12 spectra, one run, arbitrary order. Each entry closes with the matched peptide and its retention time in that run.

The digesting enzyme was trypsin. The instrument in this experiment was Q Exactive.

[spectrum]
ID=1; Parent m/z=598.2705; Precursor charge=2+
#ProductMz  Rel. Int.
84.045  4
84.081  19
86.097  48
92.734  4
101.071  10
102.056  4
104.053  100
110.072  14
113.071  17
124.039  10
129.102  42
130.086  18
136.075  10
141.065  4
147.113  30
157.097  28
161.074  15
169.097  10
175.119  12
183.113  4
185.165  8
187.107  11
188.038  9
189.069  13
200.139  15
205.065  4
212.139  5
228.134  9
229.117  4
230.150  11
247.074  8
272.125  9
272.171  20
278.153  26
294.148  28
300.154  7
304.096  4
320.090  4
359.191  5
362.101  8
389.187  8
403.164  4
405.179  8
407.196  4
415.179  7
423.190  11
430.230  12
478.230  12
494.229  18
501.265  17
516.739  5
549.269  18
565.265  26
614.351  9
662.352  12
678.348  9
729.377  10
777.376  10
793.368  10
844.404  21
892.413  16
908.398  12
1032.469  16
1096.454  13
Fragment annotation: 104.05 [imm M], 86.10 [imm L/I], 129.10 [a2], 147.11 [y1], 157.10 [b2], 294.15 [y2], 565.27 [y5], 844.40 [y8-64], 84.08 [imm K-17], 494.23 [y4], 130.09 [y1-17], 501.27 [y5-64], 1032.47 [y10-64], 161.07 [int. GM-28], 189.07 [int. GM], 1096.45 [y10], 908.40 [y8], 430.23 [y4-64], 230.15 [y2-64], 423.19 [y3], 793.37 [y7], 729.38 [y7-64], 678.35 [y6], 614.35 [y6-64], 272.13 [int. AAE], 247.07 [int. MD], 405.18 [y3-18], 362.10 [int. MDD], 300.15 [int. DLA], 415.18 [int. DDLA], 359.19 [y3-64], 84.05 [imm E-18], 304.10 [int. GMD], 229.12 [int. DL], 102.06 [imm E], 403.16 [b4]
Call: VGMDDLAAEM(ox)K 0.98
Eluted at 22.8 min

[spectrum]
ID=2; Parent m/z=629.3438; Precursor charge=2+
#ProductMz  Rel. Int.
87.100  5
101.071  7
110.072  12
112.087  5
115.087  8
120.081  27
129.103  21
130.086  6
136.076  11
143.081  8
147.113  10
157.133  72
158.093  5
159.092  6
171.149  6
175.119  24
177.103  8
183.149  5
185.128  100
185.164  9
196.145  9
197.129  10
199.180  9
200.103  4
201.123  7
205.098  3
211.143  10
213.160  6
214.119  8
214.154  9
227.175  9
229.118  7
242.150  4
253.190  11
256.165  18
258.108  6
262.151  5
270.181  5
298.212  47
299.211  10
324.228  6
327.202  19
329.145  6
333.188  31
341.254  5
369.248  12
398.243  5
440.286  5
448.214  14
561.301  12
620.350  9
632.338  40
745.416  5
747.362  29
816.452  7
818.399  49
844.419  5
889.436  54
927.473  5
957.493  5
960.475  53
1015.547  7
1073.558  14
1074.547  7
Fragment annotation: 185.13 [b2], 157.13 [a2], 889.44 [y9], 960.48 [y10], 818.40 [y8], 298.21 [b3], 632.34 [y6], 333.19 [y3], 747.36 [y7], 175.12 [y1], 327.20 [int. LAAA], 256.17 [int. LAA], 1073.56 [y11], 448.21 [y4], 369.25 [b4], 561.30 [y5], 227.18 [int. LL], 199.18 [int. LL-28], 143.08 [int. AA], 214.12 [int. AAA], 115.09 [int. AA-28], 201.12 [int. LD-28], 229.12 [int. LD], 258.11 [int. AAD], 329.15 [int. AAAD], 262.15 [y2], 158.09 [y1-17], 440.29 [b5], 341.25 [a4], 112.09 [imm R-17]
Call: ALLAAADALDASR 0.99
Eluted at 33.2 min

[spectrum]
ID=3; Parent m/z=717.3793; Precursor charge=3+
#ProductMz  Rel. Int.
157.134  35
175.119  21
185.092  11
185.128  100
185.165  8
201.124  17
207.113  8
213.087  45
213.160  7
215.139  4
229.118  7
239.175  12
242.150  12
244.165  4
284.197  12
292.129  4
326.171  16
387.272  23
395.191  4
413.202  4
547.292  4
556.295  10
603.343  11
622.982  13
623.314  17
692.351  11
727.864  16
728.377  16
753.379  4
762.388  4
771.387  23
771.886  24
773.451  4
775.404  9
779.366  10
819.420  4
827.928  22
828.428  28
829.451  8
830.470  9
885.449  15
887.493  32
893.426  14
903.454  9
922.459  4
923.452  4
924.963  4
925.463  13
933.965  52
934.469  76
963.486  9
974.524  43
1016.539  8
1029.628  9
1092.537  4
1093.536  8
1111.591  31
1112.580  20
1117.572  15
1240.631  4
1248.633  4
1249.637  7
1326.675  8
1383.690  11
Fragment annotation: 185.13 [b2], 934.47 [y19^2+i], 933.97 [y19^2], 213.09 [int. PD], 974.52 [y10], 157.13 [a2], 887.49 [y9], 1111.59 [y11], 828.43 [y17^2+i], 771.89 [y16^2+i], 771.39 [y16^2], 387.27 [y3], 827.93 [y17^2], 175.12 [y1], 201.12 [int. LS], 623.31 [b13-18^2], 326.17 [int. PDL], 727.86 [y15^2], 885.45 [y18^2], 925.46 [y19-17^2], 622.98 [y19^3], 284.20 [b3], 185.09 [int. PD-28], 603.34 [y5], 1383.69 [y14], 692.35 [y14^2], 556.30 [y11^2], 830.47 [y8], 1326.68 [y13], 185.17 [int. VL-28], 213.16 [int. VL], 229.12 [int. DL], 547.29 [y11-18^2], 215.14 [int. IT], 819.42 [y17-17^2], 924.96 [y19-18^2], 413.20 [int. PDLS], 762.39 [y16-18^2], 773.45 [y7], 923.45 [b20-17^2]
Call: IAVPDLSAGSQHSGGGITDVLR 0.99
Eluted at 38.7 min

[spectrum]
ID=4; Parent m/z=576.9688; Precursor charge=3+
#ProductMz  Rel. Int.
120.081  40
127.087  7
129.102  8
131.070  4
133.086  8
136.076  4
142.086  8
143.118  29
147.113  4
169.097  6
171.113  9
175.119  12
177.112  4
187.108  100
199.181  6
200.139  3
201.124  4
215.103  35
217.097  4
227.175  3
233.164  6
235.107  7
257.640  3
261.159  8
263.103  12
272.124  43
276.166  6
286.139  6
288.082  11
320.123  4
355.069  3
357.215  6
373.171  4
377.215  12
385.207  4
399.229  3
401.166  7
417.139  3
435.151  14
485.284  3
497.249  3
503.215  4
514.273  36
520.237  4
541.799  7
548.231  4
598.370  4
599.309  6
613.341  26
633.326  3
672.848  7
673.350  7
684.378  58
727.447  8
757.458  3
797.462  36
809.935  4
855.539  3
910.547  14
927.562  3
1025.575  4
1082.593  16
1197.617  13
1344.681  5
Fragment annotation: 187.11 [a2], 684.38 [y6], 272.12 [b3], 120.08 [imm F], 514.27 [y4], 797.46 [y7], 215.10 [b2], 143.12 [int. GI-28], 613.34 [y5], 1082.59 [y10], 435.15 [int. FDGD], 910.55 [y8], 1197.62 [y11], 263.10 [int. FD], 377.22 [y3], 175.12 [y1], 288.08 [int. DGD], 171.11 [int. GI], 261.16 [int. IF], 673.35 [y12^2+i], 235.11 [int. FD-28], 401.17 [int. DGDL], 672.85 [y12^2], 541.80 [y10^2], 286.14 [int. GDL], 357.22 [a4], 233.16 [int. IF-28], 199.18 [int. LL-28], 599.31 [y11^2], 276.17 [y2], 1344.68 [y12], 1025.58 [y9], 320.12 [int. FDG], 385.21 [b4], 227.18 [int. LL], 497.25 [y4-17], 257.64 [y4^2]
Call: DVGIFDGDLLAVHTTR 0.99
Eluted at 44.8 min

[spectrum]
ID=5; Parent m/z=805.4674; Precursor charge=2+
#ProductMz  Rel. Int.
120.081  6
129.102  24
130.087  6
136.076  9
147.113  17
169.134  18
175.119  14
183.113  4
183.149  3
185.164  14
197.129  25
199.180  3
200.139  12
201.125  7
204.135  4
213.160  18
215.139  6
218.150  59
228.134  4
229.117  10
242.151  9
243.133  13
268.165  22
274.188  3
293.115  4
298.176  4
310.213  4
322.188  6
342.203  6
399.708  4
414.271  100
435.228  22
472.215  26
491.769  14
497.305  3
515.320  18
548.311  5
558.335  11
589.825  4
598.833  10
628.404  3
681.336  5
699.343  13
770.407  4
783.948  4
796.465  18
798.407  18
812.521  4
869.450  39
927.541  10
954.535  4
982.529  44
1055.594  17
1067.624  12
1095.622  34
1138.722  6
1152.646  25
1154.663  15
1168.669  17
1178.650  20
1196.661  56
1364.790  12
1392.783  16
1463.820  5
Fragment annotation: 414.27 [y4], 218.15 [y2], 1196.66 [b11], 982.53 [b9], 869.45 [b8], 1095.62 [b10], 472.22 [b4], 197.13 [int. PV], 129.10 [y1-18], 435.23 [b8^2], 268.17 [int. PVA], 1178.65 [b11-18], 213.16 [int. LV], 169.13 [int. PV-28], 796.47 [prec-18^2], 515.32 [y5], 798.41 [b7], 1168.67 [a11], 147.11 [y1], 1392.78 [b13], 491.77 [b9^2], 185.16 [int. LV-28], 699.34 [b6], 200.14 [y2-18], 1067.62 [a10], 1364.79 [a13], 598.83 [b11^2], 201.13 [y2-17], 130.09 [y1-17], 215.14 [int. LT], 1138.72 [y11], 548.31 [b10^2], 1463.82 [b14], 681.34 [b6-18], 298.18 [int. TPV], 228.13 [int. NL], 589.83 [b11-18^2], 399.71 [b7^2], 954.54 [a9], 812.52 [y8], 628.40 [y6], 497.31 [y5-18]
Call: ERADNLVALLTPVAK 0.90 / READNLVALLTPVAK 0.05
Eluted at 42.7 min

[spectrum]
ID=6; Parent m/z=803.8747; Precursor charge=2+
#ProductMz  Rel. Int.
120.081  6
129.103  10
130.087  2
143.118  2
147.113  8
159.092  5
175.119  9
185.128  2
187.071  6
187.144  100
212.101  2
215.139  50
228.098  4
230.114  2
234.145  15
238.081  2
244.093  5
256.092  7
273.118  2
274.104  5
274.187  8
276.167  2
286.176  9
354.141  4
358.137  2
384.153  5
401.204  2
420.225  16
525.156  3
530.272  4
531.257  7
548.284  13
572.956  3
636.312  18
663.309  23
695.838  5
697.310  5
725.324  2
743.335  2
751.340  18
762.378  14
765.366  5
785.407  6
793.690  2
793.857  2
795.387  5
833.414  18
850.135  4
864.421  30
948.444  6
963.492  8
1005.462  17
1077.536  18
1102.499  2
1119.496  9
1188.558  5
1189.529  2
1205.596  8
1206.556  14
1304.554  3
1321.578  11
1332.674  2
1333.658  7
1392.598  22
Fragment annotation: 864.42 [y7], 1077.54 [y9], 636.31 [y5], 751.34 [y6], 175.12 [y1], 963.49 [y8], 1205.60 [y10], 1333.66 [y11], 256.09 [b3-18], 274.10 [b3], 1188.56 [y10-17], 384.15 [b4-18], 725.32 [b7-18], 743.34 [b7], 276.17 [y2]
Call: DGTQQNVIDTMQTR 0.99
Eluted at 24.6 min

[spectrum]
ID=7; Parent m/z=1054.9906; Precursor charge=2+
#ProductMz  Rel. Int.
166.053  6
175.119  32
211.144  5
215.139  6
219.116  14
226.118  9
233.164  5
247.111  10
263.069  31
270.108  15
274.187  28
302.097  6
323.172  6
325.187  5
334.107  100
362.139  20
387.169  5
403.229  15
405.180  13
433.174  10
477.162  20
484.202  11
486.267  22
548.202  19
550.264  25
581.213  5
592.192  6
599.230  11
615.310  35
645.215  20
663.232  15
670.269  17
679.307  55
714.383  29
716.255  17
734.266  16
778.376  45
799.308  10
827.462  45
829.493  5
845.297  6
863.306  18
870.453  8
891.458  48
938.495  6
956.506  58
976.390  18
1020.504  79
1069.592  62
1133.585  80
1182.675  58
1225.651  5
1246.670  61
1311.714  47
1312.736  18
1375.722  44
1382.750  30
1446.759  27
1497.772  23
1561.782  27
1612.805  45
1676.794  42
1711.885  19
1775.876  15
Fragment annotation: 334.11 [b3], 1133.59 [y9], 1020.50 [y8], 1069.59 [y9-64], 1246.67 [y10], 956.51 [y8-64], 1182.68 [y10-64], 679.31 [y5], 891.46 [y7], 1311.71 [y11-64], 778.38 [y6], 827.46 [y7-64], 1612.81 [y14-64], 1375.72 [y11], 1676.79 [y14], 615.31 [y5-64], 175.12 [y1], 263.07 [int. DM(ox)], 1382.75 [y12-64], 714.38 [y6-64], 274.19 [y2], 1446.76 [y12], 1561.78 [y13], 550.26 [y4], 1497.77 [y13-64], 486.27 [y4-64], 645.22 [b6-18], 477.16 [int. DM(ox)VD], 362.14 [int. DM(ox)V], 548.20 [b5], 863.31 [b8], 976.39 [b9], 716.26 [b7-18], 670.27 [b7-64], 734.27 [b7], 270.11 [b3-64], 1775.88 [y15], 663.23 [b6], 403.23 [y3], 219.12 [int. M(ox)V-28], 405.18 [a4], 484.20 [b5-64], 599.23 [b6-64], 799.31 [b8-64], 247.11 [int. M(ox)V], 433.17 [b4], 302.10 [int. DDA], 845.30 [b8-18]
Call: ADM(ox)VDDAELLELVEM(ox)EVR 0.99
Eluted at 57.3 min

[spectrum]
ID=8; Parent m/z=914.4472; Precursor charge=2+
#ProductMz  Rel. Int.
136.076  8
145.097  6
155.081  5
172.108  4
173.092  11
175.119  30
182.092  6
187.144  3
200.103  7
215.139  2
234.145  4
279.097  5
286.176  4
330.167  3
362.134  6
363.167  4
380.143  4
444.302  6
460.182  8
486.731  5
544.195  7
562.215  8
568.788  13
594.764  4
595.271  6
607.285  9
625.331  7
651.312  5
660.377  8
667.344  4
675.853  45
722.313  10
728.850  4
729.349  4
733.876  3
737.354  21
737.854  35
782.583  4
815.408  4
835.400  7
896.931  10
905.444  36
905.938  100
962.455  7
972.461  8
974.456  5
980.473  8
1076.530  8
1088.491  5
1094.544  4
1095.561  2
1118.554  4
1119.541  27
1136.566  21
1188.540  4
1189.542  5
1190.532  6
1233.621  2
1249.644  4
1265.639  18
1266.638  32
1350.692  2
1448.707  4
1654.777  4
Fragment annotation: 905.94 [prec-17^2], 675.85 [y11^2], 905.44 [prec-18^2], 175.12 [y1], 1119.54 [y9-17], 1136.57 [y9], 568.79 [y9^2], 136.08 [imm Y], 562.22 [b5-17], 460.18 [b4-18], 660.38 [y5], 200.10 [b2], 625.33 [y10^2], 362.13 [int. YDT-18], 444.30 [y3], 182.09 [b2-18], 279.10 [int. YD], 1118.55 [y9-18], 172.11 [a2], 1448.71 [y12-17], 1249.64 [y10], 380.14 [int. YDT], 667.34 [y11-17^2], 363.17 [b3], 330.17 [int. DTL], 187.14 [int. TL-28], 215.14 [int. TL], 1350.69 [y11]
Call: QAYDTLPYSESEIRR 0.99
Eluted at 25.4 min

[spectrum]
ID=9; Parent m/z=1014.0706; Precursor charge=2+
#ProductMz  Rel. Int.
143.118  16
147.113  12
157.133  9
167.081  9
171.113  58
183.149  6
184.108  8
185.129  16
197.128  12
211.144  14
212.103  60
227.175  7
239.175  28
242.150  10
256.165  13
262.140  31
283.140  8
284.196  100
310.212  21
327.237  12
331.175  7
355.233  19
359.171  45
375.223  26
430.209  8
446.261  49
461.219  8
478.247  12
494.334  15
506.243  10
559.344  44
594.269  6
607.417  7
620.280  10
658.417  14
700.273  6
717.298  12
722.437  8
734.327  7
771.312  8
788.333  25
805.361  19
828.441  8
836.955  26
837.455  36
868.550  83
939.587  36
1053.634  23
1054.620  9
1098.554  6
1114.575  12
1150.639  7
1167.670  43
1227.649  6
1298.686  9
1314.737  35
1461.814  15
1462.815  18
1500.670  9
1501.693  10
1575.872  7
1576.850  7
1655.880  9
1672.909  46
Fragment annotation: 284.20 [b3], 868.55 [y8], 212.10 [int. PN], 171.11 [b2], 446.26 [y4], 1672.91 [y15], 359.17 [int. PNF], 559.34 [y5], 1167.67 [y11], 939.59 [y9], 837.46 [y15^2+i], 1314.74 [y12], 262.14 [y2], 375.22 [y3], 836.96 [y15^2], 1053.63 [y10], 310.21 [int. PLV], 355.23 [b4], 1462.82 [y13+i], 185.13 [int. AL], 143.12 [a2], 494.33 [int. PLVLA], 1461.81 [y13], 658.42 [y6], 211.14 [int. PL], 256.17 [int. ALA], 327.24 [a4], 147.11 [y1], 506.24 [int. PNFF], 620.28 [int. PNFFN], 1655.88 [y15-17], 157.13 [int. AL-28], 184.11 [int. PN-28], 283.14 [int. APN], 828.44 [y15-17^2], 430.21 [int. APNF], 734.33 [int. PNFFNN], 1150.64 [y11-17], 607.42 [int. PLVLAL], 183.15 [int. PL-28]
Call: VALAPNFFNNAPLVLALDK 0.99
Eluted at 58.2 min

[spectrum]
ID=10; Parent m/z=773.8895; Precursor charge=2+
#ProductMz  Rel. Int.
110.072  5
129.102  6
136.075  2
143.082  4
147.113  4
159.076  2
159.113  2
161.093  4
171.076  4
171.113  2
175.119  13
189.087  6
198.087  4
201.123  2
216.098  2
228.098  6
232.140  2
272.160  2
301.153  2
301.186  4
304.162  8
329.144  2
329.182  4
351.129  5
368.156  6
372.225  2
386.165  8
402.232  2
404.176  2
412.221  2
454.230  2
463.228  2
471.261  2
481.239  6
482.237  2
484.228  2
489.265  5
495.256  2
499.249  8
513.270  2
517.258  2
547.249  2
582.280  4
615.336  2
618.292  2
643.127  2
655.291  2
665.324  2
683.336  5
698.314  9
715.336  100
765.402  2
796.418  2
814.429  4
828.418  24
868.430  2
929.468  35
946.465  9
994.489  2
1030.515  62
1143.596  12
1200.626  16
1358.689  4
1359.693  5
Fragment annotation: 715.34 [y6], 1030.52 [y9], 929.47 [y8], 828.42 [y7], 1200.63 [y11], 175.12 [y1], 1143.60 [y10], 698.31 [y6-17], 499.25 [b6-18], 304.16 [y2], 386.17 [b5-18], 228.10 [b3-18], 189.09 [b2], 489.27 [a6], 1359.69 [y13+i], 1358.69 [y13], 161.09 [a2], 198.09 [int. GTG-18], 329.18 [int. GTGL], 171.08 [b2-18], 814.43 [b9-18], 159.08 [int. TG], 216.10 [int. GTG], 404.18 [b5], 329.14 [b4-18], 272.16 [int. TGL], 547.25 [y4], 517.26 [b6], 171.11 [int. GL]
Call: STGTGLTTLPANEER 0.99
Eluted at 22.4 min

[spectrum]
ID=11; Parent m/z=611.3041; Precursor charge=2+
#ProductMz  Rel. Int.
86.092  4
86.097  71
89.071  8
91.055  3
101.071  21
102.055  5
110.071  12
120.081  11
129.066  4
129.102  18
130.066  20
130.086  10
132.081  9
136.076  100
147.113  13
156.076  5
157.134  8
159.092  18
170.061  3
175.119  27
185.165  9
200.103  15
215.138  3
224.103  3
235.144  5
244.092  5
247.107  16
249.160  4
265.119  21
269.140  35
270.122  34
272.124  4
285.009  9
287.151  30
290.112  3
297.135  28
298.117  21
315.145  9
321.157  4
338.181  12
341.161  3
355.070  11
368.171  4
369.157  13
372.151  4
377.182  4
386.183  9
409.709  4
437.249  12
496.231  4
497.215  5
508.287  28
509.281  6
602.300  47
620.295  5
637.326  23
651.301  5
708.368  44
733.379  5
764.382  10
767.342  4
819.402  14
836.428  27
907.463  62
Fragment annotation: 136.08 [imm Y], 907.46 [y8], 602.30 [prec-18^2], 708.37 [y6], 287.15 [a2], 508.29 [y4], 297.14 [b2-18], 836.43 [y7], 175.12 [y1], 637.33 [y5], 101.07 [a1], 298.12 [b2-17], 159.09 [imm W], 200.10 [int. AQ], 819.40 [y7-17], 369.16 [b3-17], 437.25 [y3], 338.18 [y2], 386.18 [b3], 315.15 [b2], 102.06 [imm E], 497.22 [b4-17], 620.30 [y5-17], 496.23 [b4-18], 272.12 [int. AEA], 767.34 [b7-18], 321.16 [y2-17], 368.17 [b3-18], 409.71 [y7-18^2]
Call: QWAQAEAVYR 0.99
Eluted at 23.4 min

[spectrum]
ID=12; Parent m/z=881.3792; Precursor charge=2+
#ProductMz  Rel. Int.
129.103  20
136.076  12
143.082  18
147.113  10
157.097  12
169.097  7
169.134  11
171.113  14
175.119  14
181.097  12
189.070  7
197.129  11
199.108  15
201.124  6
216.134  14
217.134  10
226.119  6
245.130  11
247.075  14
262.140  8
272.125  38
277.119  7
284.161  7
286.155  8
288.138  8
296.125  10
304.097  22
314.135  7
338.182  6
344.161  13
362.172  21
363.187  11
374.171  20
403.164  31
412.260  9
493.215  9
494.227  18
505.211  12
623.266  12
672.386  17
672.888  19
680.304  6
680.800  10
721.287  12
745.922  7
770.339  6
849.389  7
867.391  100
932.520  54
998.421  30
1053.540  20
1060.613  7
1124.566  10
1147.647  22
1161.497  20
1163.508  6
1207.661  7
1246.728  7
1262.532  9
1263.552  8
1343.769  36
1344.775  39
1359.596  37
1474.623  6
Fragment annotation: 867.39 [y7], 1359.60 [y11], 403.16 [b4], 304.10 [int. GMD], 362.17 [int. PTY], 1161.50 [y9], 374.17 [int. PFE], 129.10 [a2], 494.23 [y4], 344.16 [int. PTY-18], 136.08 [imm Y], 721.29 [int. PFEMTD], 157.10 [b2], 505.21 [int. MPFE], 623.27 [y5], 363.19 [y3], 680.80 [y11^2+i], 296.13 [int. DPT-18], 147.11 [y1], 1262.53 [y10], 493.22 [int. PTYM], 288.14 [b3], 262.14 [y2], 314.14 [int. DPT], 849.39 [y7-18], 680.30 [y11^2], 770.34 [y6], 1474.62 [y12]
Call: VGMDPTYMPFEMTDK 0.99
Eluted at 43.8 min